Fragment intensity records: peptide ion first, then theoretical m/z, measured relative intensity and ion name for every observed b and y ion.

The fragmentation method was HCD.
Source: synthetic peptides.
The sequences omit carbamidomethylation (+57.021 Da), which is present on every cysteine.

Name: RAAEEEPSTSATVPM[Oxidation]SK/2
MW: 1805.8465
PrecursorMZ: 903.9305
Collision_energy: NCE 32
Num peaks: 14
147.113 14 y1
234.145 90 y2
428.225 16 b4
478.233 999 y4
577.301 47 y5
615.784 18 b12^2
678.349 19 y6
686.310 110 b6
971.443 40 b9
1058.475 20 b10
1121.551 54 y11
1129.512 47 b11
1230.560 101 b12
1329.628 763 b13

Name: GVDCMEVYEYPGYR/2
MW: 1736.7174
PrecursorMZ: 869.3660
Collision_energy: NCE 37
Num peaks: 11
157.097 213 b2
175.119 376 y1
272.124 207 b3
492.257 775 y4
655.320 812 y5
784.362 234 y6
947.426 999 y7
1046.494 553 y8
1175.537 630 y9
1306.577 219 y10
1581.635 102 y12

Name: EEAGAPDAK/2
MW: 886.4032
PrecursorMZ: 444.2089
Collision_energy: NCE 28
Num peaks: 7
218.150 184 y2
259.092 122 b2
315.166 203 y7^2
430.230 999 y4
501.267 207 y5
558.288 737 y6
629.325 937 y7

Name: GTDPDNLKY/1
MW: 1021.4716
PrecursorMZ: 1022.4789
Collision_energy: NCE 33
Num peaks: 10
274.103 45 b3
310.176 320 y2
371.156 61 b4
423.260 79 y3
486.183 68 b5
537.303 158 y4
600.226 206 b6
713.310 483 b7
749.383 999 y6
864.410 52 y7

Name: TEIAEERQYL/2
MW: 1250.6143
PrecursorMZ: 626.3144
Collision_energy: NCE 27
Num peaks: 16
132.102 142 y1
231.098 937 b2
295.165 125 y2
344.182 235 b3
415.219 64 b4
479.235 95 b8^2
511.269 151 y8^2
560.767 120 b9^2
579.325 107 y4
708.367 262 y5
829.405 35 b7
837.410 430 y6
908.447 999 y7
957.464 189 b8
1021.531 703 y8
1120.527 67 b9

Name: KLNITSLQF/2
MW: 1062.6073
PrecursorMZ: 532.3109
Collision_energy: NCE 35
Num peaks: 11
166.086 999 y1
242.186 24 b2
294.145 144 y2
356.229 82 b3
407.229 17 y3
469.313 183 b4
494.261 28 y4
570.361 115 b5
657.393 724 b6
770.477 480 b7
898.536 176 b8

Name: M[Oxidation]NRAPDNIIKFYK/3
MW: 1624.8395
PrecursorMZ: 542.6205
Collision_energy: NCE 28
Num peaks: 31
147.113 224 y1
209.597 27 b3^2
245.116 62 b4^2
262.086 13 b2
293.173 11 y4^2
293.642 12 b5^2
310.176 156 y2
349.715 150 y5^2
351.155 99 b6^2
406.257 106 y6^2
408.177 521 b7^2
418.187 62 b3
457.245 405 y3
463.279 372 y7^2
464.719 289 b8^2
489.224 262 b4
569.319 106 y9^2
585.340 496 y4
604.837 21 y10^2
658.843 163 b11^2
698.424 999 y5
701.304 405 b6
739.909 84 y12^2
740.374 152 b12^2
811.508 130 y6
815.346 751 b7
925.551 78 y7
928.431 258 b8
1040.578 51 y8
1041.515 147 b9
1137.630 18 y9

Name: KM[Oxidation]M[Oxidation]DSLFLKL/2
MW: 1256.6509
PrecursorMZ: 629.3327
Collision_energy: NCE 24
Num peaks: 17
132.102 13 y1
260.197 411 y2
276.138 24 b2
373.281 86 y3
443.196 52 b7^2
499.738 45 b8^2
520.349 46 y4
538.200 97 b4
563.785 107 b9^2
720.465 107 y6
738.316 133 b6
835.492 20 y7
885.384 332 b7
982.528 45 y8
998.469 999 b8
1126.563 19 b9
1129.563 173 y9

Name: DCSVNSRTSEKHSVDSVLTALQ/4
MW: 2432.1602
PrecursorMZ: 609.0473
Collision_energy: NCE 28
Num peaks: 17
147.076 999 y1
260.160 198 y2
276.065 87 b2
363.097 13 b3
432.245 12 y4
590.983 34 y16^3
597.264 44 b16^3
630.287 93 b17^3
667.981 68 b18^3
701.664 96 b19^3
725.343 46 b20^3
851.876 19 b15^2
895.392 54 b16^2
944.926 163 b17^2
1001.468 73 b18^2
1051.992 34 b19^2
1087.511 150 b20^2

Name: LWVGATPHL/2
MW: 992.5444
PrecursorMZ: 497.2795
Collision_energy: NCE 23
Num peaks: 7
132.102 100 y1
300.171 638 b2
366.214 129 y3
399.239 81 b3
440.737 48 y8^2
595.320 501 y6
694.388 999 y7

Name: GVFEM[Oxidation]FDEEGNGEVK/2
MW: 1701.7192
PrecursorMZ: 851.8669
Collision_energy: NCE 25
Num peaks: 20
147.113 529 y1
157.097 41 b2
246.181 662 y2
304.166 300 b3
432.245 195 y4
433.208 169 b4
580.244 190 b5
603.310 421 y6
635.766 178 y11^2
700.288 271 y12^2
727.312 175 b6
732.352 333 y7
773.822 891 y13^2
823.356 179 y14^2
861.395 367 y8
976.422 733 y9
1123.490 999 y10
1270.526 592 y11
1399.568 241 y12
1546.637 82 y13

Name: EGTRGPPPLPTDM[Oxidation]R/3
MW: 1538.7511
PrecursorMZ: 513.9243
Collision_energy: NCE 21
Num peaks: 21
299.651 25 b6^2
318.145 585 y5^2
322.154 36 y2
348.177 302 b7^2
396.704 480 b8^2
437.181 7 y3
453.246 311 b9^2
471.739 20 y8^2
501.772 6 b10^2
520.266 14 y9^2
538.229 44 y4
598.294 16 b6
609.809 14 b12^2
635.282 999 y5
677.351 12 y12^2
695.347 4 b7
705.862 4 y13^2
748.366 45 y6
845.419 77 y7
905.484 266 b9
942.471 5 y8

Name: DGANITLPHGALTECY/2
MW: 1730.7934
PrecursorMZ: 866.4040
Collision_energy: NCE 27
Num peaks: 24
173.056 169 b2
182.081 116 y1
244.093 271 b3
342.112 999 y2
358.136 856 b4
471.154 88 y3
471.220 513 b5
572.202 40 y4
580.807 5 b12^2
685.352 137 b7
687.840 15 y12^2
695.852 32 b14^2
744.861 17 y13^2
756.323 7 y6
775.867 27 b15^2
813.345 56 y7
919.463 32 b9
950.404 130 y8
976.485 18 b10
1047.456 919 y9
1160.541 347 y10
1261.588 606 y11
1374.672 68 y12
1390.696 79 b14

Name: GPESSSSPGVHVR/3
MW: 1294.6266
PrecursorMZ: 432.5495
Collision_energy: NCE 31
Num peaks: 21
155.081 522 b2
175.119 132 y1
206.127 82 y3^2
255.661 26 y4^2
274.187 99 y2
284.124 135 b3
284.172 34 y5^2
332.698 999 y6^2
371.156 32 b4
376.214 245 y7^2
411.246 353 y3
419.730 90 y8^2
463.246 132 y9^2
506.762 165 y10^2
510.315 72 y4
567.336 294 y5
571.283 70 y11^2
664.389 900 y6
751.421 179 y7
838.453 128 y8
925.485 61 y9